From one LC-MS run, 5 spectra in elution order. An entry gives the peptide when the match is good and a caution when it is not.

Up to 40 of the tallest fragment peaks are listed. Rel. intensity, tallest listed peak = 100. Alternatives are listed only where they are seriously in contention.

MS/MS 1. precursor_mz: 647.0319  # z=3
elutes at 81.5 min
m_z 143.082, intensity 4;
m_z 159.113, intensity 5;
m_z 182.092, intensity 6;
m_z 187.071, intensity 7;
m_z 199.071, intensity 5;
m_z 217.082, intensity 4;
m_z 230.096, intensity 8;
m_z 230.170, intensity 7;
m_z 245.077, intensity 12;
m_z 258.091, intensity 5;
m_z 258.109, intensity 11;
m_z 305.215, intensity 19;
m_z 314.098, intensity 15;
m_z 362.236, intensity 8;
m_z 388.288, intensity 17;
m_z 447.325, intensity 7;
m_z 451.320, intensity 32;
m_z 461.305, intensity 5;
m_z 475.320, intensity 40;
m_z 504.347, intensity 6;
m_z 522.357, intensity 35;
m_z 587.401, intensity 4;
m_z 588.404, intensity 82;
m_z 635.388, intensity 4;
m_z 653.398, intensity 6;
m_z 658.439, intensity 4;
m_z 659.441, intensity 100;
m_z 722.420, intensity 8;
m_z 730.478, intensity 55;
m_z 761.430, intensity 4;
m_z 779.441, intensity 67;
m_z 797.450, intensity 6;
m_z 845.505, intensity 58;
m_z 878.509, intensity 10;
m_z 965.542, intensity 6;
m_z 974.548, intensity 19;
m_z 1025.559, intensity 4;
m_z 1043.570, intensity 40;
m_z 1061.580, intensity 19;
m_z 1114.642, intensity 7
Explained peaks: 143.082 int AA | 187.071 int AD | 199.071 int ES-H2O | 217.082 int ES | 245.077 int DE | 258.091 int GS(-18.01)M | 258.109 int AAD | 305.215 cleaved tag | 362.236 b1+ | 447.325 a2+ | 451.320 y1+ | 475.320 b2+ | 504.347 y2-H2O+ | 522.357 y2+ | 588.404 b3+ | 635.388 y3-H2O+ | 653.398 y3+ | 659.441 b4+ | 722.420 y4+ | 730.478 b5+ | 761.430 y5-H2O+ | 779.441 y5+ | 845.505 b6+ | 878.509 y6+ | 965.542 y7+ | 974.548 b7+ | 1043.570 b8-H2O+ | 1061.580 b8+
Hits:
1. (+304.21)-GILAADESVGS(-18.01)MAK(+304.21), 90%

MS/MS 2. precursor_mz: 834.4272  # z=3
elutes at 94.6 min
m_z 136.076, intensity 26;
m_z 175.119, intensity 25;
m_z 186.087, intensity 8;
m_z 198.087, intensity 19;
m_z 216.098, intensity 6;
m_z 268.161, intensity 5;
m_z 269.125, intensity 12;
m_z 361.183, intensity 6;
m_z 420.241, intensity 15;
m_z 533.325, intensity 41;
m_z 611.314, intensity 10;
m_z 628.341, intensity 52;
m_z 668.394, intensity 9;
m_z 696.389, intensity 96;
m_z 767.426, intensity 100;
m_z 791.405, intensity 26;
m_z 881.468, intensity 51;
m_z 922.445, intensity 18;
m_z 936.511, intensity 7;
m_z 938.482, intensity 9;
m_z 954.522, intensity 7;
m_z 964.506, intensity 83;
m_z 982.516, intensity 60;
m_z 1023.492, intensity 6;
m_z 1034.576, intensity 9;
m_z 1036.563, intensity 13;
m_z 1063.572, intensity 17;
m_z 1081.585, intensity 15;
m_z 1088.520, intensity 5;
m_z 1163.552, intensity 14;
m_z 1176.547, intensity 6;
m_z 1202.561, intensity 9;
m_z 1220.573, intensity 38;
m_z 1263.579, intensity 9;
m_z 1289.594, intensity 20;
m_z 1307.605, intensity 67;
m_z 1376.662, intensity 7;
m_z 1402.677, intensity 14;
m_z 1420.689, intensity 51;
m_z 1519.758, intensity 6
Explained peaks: 136.076 immonium Y | 175.119 y1+ | 186.087 int AN | 198.087 int GGT(-18.01) | 216.098 int NT | 361.183 y3+ | 420.241 b1+ | 533.325 b2+ | 611.314 y6-NH3+ | 628.341 y6+ | 668.394 a3+ | 696.389 b3+ | 767.426 b4+ | 791.405 y7+ | 881.468 b5+ | 922.445 y8+ | 954.522 a6+ | 964.506 b6-H2O+ | 982.516 b6+ | 1023.492 y9+ | 1063.572 b7-H2O+ | 1081.585 b7+ | 1088.520 y10-H2O+ | 1163.552 y11+ | 1202.561 y12-H2O+ | 1220.573 y12+ | 1289.594 y13-H2O+ | 1307.605 y13+ | 1402.677 y14-H2O+ | 1420.689 y14+ | 1519.758 y15+
Hits:
1. (+304.21)-DLYANTVLSGGT(-18.01)TMYPGIADR, 80%
2. (+304.21)-DLYANTVLSGGTT(-18.01)MYPGIADR, 5%

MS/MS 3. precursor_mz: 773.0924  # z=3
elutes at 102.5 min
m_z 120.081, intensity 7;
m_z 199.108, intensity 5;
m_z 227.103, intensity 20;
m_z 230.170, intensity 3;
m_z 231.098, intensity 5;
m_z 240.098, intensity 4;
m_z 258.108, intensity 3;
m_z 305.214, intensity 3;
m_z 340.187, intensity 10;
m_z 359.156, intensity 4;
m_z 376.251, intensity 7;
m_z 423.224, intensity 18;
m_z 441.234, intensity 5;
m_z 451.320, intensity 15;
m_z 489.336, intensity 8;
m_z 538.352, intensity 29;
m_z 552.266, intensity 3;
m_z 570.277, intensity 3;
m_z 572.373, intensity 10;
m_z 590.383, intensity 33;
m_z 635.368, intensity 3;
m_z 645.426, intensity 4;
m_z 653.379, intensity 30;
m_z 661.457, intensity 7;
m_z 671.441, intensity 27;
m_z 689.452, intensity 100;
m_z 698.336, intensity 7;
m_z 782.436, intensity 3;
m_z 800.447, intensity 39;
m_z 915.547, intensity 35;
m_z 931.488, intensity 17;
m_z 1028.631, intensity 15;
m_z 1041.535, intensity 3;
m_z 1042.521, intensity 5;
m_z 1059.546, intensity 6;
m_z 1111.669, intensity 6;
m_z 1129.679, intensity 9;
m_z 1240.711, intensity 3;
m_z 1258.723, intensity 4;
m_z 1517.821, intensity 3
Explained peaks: 120.081 immonium F | 199.108 int PE-CO | 227.103 int PE | 231.098 int TQ(+0.98) | 258.108 int Q(+0.98)Q | 305.214 cleaved tag | 340.187 int PEL | 359.156 int TQ(+0.98)Q | 376.251 b1+ | 441.234 int PELT | 451.320 y1+ | 489.336 b2+ | 538.352 y2+ | 570.277 int PELTQ(+0.98) | 572.373 b3-H2O+ | 590.383 b3+ | 635.368 y3-H2O+ | 653.379 y3+ | 661.457 a4+ | 671.441 b4-H2O+ | 689.452 b4+ | 698.336 int PELTQ(+0.98)Q | 782.436 y4-H2O+ | 800.447 y4+ | 915.547 b6+ | 931.488 y5+ | 1028.631 b7+ | 1041.535 y6-H2O+ | 1042.521 y6-NH3+ | 1059.546 y6+ | 1111.669 b8-H2O+ | 1129.679 b8+ | 1240.711 b9-H2O+ | 1258.723 b9+ | 1517.821 b11+
Hits:
1. (+304.21)-ALTVPELTQ(+0.98)QMFDSK(+304.21), 99%

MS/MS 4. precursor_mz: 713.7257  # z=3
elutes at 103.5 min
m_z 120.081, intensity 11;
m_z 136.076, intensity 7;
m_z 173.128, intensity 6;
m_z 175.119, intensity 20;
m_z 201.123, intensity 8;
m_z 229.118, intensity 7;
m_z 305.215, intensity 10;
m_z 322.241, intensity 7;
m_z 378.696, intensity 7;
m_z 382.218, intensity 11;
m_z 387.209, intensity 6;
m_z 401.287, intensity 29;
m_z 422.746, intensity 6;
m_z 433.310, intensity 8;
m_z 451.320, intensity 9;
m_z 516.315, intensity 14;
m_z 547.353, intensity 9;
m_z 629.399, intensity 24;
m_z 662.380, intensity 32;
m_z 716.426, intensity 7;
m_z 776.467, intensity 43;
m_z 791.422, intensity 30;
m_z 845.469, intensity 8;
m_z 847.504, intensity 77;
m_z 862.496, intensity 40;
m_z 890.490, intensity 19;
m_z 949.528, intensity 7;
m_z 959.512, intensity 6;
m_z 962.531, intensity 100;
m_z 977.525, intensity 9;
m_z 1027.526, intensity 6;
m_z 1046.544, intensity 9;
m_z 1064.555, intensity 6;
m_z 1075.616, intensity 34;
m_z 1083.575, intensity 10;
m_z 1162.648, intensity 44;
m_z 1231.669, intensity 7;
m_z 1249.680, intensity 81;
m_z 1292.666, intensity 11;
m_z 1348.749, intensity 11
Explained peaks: 120.081 immonium F | 173.128 int SL-CO | 175.119 y1+ | 201.123 int SL | 229.118 int EV | 305.215 cleaved tag | 387.209 b4-H2O++ | 401.287 y3+ | 516.315 y4+ | 547.353 b2+ | 629.399 y5+ | 662.380 b3+ | 776.467 y6+ | 791.422 b4+ | 847.504 y7+ | 862.496 a5+ | 890.490 b5+ | 949.528 a6+ | 959.512 b6-H2O+ | 962.531 y8+ | 977.525 b6+ | 1046.544 b7-H2O+ | 1064.555 b7+ | 1075.616 y9+ | 1162.648 y10+ | 1231.669 y11-H2O+ | 1249.680 y11+ | 1292.666 b9+ | 1348.749 y12+
Hits:
1. K(+304.21)NDEVSSLDAFLDLIR, 95%
2. (+304.21)-KNDEVSSLDAFLDLIR, 5%

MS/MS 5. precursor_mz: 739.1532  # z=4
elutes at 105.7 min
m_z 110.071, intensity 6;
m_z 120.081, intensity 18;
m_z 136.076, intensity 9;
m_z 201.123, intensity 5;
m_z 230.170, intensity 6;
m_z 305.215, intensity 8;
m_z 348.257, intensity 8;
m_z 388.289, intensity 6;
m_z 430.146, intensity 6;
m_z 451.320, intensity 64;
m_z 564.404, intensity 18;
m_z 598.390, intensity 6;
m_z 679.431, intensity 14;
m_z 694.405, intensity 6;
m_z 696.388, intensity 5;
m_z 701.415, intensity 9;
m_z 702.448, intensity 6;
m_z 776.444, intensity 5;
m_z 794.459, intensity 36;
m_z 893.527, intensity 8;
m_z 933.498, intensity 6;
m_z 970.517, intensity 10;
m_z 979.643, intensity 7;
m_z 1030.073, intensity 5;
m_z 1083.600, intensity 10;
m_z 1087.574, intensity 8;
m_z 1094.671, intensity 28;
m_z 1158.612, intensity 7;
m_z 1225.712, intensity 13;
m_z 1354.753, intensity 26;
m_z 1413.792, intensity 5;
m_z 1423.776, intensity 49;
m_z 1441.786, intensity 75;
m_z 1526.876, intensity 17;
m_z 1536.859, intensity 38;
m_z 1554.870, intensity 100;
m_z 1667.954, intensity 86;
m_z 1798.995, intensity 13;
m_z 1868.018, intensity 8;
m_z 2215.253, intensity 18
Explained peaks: 201.123 int SL | 305.215 cleaved tag | 451.320 y1+ | 564.404 y2+ | 679.431 y3+ | 776.444 y4-H2O+ | 794.459 y4+ | 893.527 y5+ | 979.643 b3+ | 1094.671 b4+ | 1225.712 b5+ | 1354.753 b6+ | 1413.792 a7+ | 1423.776 b7-H2O+ | 1441.786 b7+ | 1526.876 a8+ | 1536.859 b8-H2O+ | 1554.870 b8+ | 1667.954 b9+ | 1798.995 b10+
Hits:
1. (+304.21)-EK(+304.21)IDMESLLMC(+57.02)TVDDLK(+304.21) at M+1, 99%

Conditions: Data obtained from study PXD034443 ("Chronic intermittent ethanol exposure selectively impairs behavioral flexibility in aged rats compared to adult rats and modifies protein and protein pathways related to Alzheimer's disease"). In terms of species, the sample is from Rattus norvegicus. Sample details: material: hippocampus; time: young adult (8 weeks old at start); tmt mix: ethanol gavage and water gavage rats; fraction: 4. The digest was prepared with trypsin. These spectra were measured on Q Exactive HF.